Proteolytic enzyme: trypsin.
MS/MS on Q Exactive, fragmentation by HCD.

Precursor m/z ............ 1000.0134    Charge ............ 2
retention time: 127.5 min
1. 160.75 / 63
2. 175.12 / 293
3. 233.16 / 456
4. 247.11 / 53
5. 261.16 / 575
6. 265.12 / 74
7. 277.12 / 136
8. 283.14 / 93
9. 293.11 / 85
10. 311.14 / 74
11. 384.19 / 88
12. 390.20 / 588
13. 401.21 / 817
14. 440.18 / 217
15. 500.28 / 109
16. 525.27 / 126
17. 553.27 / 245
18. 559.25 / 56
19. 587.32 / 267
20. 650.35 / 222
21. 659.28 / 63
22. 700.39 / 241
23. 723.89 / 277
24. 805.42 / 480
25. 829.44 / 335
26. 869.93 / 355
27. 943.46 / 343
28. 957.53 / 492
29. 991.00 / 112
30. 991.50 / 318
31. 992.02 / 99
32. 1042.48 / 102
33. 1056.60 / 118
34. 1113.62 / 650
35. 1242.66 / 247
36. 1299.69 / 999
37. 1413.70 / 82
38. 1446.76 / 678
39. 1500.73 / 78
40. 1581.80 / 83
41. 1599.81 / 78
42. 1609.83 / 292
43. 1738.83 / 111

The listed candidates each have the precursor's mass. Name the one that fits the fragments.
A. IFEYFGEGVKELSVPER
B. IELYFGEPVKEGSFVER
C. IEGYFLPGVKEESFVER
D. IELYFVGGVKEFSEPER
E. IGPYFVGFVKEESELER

Option A.

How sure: 99%
Peak labels: y1 175.12, a2 233.16, b2 261.16, internal EY-CO 265.12, internal FE 277.12, internal YF-CO 283.14, internal EY 293.11, internal YF 311.14, y3-NH3 384.19, b3 390.20, y3 401.21, internal FEY 440.18, y4 500.28, a4 525.27, b4 553.27, y5 587.32, y12^2+ 650.35, y6 700.39, y13^2+ 723.89, y14^2+ 805.42, y7 829.44, y15^2+ 869.93, y16^2+ 943.46, y8 957.53, parent-H2O^2+ 991.00, parent-NH3^2+ 991.50, b9 1042.48, y9 1056.60, y10 1113.62, y11 1242.66, y12 1299.69, y13 1446.76, b14-NH3 1581.80, y14 1609.83, y15 1738.83